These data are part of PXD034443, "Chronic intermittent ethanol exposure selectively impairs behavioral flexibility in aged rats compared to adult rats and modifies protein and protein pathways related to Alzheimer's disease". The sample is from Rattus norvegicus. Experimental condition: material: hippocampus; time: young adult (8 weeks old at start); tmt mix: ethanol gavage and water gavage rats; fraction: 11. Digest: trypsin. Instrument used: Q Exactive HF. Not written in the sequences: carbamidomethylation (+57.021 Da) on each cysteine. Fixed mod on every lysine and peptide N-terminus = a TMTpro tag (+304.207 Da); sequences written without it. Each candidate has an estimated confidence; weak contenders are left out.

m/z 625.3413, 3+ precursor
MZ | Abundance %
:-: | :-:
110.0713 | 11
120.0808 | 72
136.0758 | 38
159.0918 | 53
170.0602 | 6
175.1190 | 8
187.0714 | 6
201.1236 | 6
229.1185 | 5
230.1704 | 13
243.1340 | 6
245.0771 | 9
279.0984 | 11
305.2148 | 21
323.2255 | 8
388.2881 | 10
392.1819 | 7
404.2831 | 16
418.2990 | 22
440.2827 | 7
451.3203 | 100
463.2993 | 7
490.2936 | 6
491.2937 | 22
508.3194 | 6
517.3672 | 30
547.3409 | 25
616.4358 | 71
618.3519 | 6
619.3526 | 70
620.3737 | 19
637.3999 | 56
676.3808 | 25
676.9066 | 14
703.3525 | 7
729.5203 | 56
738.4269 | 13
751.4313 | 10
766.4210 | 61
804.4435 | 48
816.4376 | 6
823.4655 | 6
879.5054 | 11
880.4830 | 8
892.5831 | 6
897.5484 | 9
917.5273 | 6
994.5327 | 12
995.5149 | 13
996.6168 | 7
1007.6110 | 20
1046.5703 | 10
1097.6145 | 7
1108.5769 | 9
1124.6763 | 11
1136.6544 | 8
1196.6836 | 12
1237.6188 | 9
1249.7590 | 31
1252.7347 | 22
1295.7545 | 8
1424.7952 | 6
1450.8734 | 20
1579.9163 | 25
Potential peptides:
1) WQFLDGGEWK: 0.99
Modifications: only the fixed ones
Elemental formula: C77[13C]14H130N16[15N]4O22
Monoisotopic mass: 1873.0020 Da
Matched intensity: 46%
Backbone bonds with an ion: 9 of 9
Source protein: Protein mono-ADP-ribosyltransferase PARP12 (Parp12, A6IET7)
Location: 306-315
Taxon: Rattus norvegicus
Neutral mass: 1873.002 Da
Order not fixed by the main ion series: none
Fragment matches: 120.0808 (imm(F)), 159.0918 (imm(W)), 187.0714 (int. GE), 201.1236 (int. LD-CO), 229.1185 (int. LD), 305.2148 (tag ion), 451.3203 (y1), 463.2993 (a1), 491.2937 (b1), 619.3526 (b2), 620.3737 (y2-NH3), 637.3999 (y2), 738.4269 (a3), 766.4210 (b3), 823.4655 (y4), 879.5054 (b4), 880.4830 (y5), 994.5327 (b5), 995.5149 (y6), 1108.5769 (b7), 1237.6188 (b8)